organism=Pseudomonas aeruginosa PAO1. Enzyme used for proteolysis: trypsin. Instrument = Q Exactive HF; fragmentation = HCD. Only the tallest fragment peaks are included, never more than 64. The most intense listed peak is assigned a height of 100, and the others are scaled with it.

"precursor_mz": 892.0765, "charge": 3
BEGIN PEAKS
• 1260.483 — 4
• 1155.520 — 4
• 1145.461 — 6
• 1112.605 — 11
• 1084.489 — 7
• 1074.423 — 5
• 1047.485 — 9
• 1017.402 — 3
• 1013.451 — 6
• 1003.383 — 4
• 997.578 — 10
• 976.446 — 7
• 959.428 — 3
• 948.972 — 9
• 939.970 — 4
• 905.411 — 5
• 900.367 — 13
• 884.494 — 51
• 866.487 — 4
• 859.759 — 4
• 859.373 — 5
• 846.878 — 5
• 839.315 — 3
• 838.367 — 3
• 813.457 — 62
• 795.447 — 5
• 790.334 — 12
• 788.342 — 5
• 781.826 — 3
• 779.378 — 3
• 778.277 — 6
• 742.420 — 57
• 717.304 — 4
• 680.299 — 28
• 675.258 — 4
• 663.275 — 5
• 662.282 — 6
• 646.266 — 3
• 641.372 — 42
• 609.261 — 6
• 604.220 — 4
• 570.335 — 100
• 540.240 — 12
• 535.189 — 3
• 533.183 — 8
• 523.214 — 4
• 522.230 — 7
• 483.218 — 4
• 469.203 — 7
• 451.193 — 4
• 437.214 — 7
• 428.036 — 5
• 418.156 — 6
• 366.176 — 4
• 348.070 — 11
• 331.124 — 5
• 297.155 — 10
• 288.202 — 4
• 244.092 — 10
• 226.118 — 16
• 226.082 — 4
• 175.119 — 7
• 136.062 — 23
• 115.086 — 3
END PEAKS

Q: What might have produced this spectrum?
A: ENPQAS[Phospho]APQAADSSQDLAATAPGQLR, probability 0.99

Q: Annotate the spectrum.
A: y1 175.119 | b2-H2O 226.082 | PQ internal 226.118 | b2 244.092 | y2 288.202 | PQA internal 297.155 | SQD internal 331.124 | DSSQ internal 418.156 | b4-H2O 451.193 | b4 469.203 | PQAAD internal 483.218 | b5-H2O 522.230 | b5-NH3 523.214 | PQAS[Phospho]A internal 535.189 | b5 540.240 | y5 570.335 | b6-H3PO4 609.261 | y6 641.372 | b7-H3PO4 680.299 | y7 742.420 | b7 778.277 | y8-H2O 795.447 | y8 813.457 | y9-H2O 866.487 | y9 884.494 | b9-H3PO4 905.411 | y19-H2O++ 939.970 | y19++ 948.972 | b10-H3PO4 976.446 | y10 997.578 | b9 1003.383 | b11-H3PO4 1047.485 | b10 1074.423 | y11 1112.605 | b11 1145.461 | b12 1260.483

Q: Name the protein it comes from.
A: Ribonucleoside-diphosphate reductase (nrdA, Q9I4I1), residues 8 to 33.

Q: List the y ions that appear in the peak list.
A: y1, y2, y5, y6, y7, y8, y9, y10, y11 and y19.

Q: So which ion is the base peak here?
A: The m/z 570.335 peak is y5, meaning the last 5 residues (PGQLR), charge 1+.